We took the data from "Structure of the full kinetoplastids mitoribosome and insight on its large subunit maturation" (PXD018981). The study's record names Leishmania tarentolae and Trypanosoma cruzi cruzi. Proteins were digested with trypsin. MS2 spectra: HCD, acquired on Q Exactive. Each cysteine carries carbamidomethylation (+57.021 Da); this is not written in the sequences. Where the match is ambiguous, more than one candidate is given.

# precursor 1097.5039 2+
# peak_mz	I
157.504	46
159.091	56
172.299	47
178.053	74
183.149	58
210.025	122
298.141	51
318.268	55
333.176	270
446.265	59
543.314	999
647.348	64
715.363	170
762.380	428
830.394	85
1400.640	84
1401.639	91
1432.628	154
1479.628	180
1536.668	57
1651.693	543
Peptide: YREVVDGTEWEDGDPLGEK
P(correct): 90%
PTMs: none
Elemental formula: C95H140N24O36
Mass error: +3.2 ppm
Bonds covered: 8 of 18
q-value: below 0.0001
Taxon: Leishmania tarentolae
Stretches of unproven order: Y1-V5, G7-E11, G17-K19
Matched peaks:
mz,ion
159.091,imm(W)
333.176,y3
446.265,y4
543.314,y5
647.348,b5
715.363,y7
762.380,b6
830.394,y8
1432.628,y13
1479.628,b12
1536.668,b13
1651.693,b14